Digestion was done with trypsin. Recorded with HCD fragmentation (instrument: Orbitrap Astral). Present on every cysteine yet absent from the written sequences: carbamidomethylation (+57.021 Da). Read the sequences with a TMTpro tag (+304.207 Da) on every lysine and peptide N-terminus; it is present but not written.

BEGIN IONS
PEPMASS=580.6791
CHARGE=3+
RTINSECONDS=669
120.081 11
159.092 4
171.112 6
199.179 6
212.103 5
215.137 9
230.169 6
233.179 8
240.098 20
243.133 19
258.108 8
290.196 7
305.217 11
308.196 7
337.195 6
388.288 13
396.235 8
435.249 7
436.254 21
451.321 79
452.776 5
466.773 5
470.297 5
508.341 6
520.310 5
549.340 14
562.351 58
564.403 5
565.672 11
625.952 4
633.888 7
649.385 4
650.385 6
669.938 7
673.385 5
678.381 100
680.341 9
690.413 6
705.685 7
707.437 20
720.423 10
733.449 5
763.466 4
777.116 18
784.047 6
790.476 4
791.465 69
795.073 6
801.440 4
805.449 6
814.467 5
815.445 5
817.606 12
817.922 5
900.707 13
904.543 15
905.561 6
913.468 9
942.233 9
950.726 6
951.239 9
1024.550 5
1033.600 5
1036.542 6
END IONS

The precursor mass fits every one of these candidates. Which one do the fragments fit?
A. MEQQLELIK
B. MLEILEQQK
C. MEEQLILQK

Candidate B, MLEILEQQK.

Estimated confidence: high, 99%
Peaks accounted for: internal LE-CO 215.137, internal EQ-H2O 240.098, internal LE 243.133, internal EQ 258.108, y2(2+) 290.196, b1 436.254, y1 451.321, y5-NH3(2+) 466.773, b2 549.340, y2-NH3 562.351, a3 650.385, b3 678.381, y3-NH3 690.413, y3 707.437, a4 763.466, b4 791.465, b5 904.543, b6 1033.600